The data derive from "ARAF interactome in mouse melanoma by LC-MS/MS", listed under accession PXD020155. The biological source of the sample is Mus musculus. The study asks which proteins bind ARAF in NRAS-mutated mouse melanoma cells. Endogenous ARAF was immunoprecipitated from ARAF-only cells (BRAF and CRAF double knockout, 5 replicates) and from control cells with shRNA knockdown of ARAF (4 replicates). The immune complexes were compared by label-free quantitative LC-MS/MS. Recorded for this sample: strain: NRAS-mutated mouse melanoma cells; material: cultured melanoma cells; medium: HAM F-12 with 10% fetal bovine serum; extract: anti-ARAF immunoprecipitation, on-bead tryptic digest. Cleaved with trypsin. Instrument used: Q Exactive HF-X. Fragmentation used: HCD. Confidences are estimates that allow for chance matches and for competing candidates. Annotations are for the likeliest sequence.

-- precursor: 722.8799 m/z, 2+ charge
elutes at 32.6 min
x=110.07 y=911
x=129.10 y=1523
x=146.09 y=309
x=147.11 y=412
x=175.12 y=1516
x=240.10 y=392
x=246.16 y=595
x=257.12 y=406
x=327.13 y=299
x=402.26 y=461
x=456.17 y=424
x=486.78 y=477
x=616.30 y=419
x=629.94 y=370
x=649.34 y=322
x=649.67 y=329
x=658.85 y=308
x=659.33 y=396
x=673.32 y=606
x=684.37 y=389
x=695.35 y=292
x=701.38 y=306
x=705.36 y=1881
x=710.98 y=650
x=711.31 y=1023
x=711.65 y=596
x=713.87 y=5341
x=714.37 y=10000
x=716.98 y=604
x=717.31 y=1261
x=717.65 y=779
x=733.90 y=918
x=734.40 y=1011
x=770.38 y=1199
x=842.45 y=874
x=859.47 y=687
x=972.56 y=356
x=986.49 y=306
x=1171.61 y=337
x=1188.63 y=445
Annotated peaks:
- y1, 175.12
- b2-NH3, 240.10
- y2, 246.16
- b2, 257.12
- b3-NH3, 327.13
- y3, 402.26
- b4-NH3, 456.17
- y9 2+, 486.78
- y12 2+, 658.85
- b6, 673.32
- y6-NH3, 684.37
- prec-H2O 2+, 713.87
- prec-NH3 2+, 714.37
- y8-NH3, 842.45
- y8, 859.47
- y9, 972.56
- y11-NH3, 1171.61
- y11, 1188.63
Putative peptide: QQSEISAAVERAR (confidence 99%)
PTMs: none
Calculated mass: 1443.7430 Da
Precursor error: +1.6 ppm
Intensity explained: 60%
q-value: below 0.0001
Protein: Protein PRRC2C (Prrc2c, Q3TLH4)
Residues: 452-464